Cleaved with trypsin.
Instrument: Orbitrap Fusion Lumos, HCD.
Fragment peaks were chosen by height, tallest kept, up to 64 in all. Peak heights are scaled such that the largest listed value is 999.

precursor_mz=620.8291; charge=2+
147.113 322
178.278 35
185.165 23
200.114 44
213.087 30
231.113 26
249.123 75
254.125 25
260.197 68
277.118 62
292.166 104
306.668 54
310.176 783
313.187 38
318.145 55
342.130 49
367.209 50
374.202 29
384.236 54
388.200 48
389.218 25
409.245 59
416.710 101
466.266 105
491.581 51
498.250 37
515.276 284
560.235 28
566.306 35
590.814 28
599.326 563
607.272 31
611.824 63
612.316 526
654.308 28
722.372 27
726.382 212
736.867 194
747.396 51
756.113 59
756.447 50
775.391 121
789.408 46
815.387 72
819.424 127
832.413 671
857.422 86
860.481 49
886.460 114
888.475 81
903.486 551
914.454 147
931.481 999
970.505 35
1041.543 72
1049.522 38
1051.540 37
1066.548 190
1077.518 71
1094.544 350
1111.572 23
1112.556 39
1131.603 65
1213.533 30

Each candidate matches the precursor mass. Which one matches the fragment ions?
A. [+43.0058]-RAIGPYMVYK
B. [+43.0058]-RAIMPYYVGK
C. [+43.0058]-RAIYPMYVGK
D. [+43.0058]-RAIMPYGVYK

The answer is D. A count of matched b and y ions gives 12 for A, 13 for B, 10 for C and 18 for D.

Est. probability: 0.85
What each peak is: y1 = 147.113 | b1 = 200.114 | b2-NH3 = 254.125 | y2-H2O = 292.166 | b5²⁺ = 306.668 | y2 = 310.176 | internal PYG = 318.145 | b3-NH3 = 367.209 | b3 = 384.236 | b6²⁺ = 388.200 | y3 = 409.245 | b7²⁺ = 416.710 | y4 = 466.266 | b4-NH3 = 498.250 | b4 = 515.276 | parent-H2O²⁺ = 611.824 | parent-NH3²⁺ = 612.316 | y6 = 726.382 | a6 = 747.396 | b6 = 775.391 | b7-NH3 = 815.387 | b7 = 832.413 | y7 = 857.422 | a8 = 903.486 | b8-NH3 = 914.454 | b8 = 931.481 | y8 = 970.505 | y9 = 1041.543 | a9 = 1066.548 | b9-NH3 = 1077.518 | b9 = 1094.544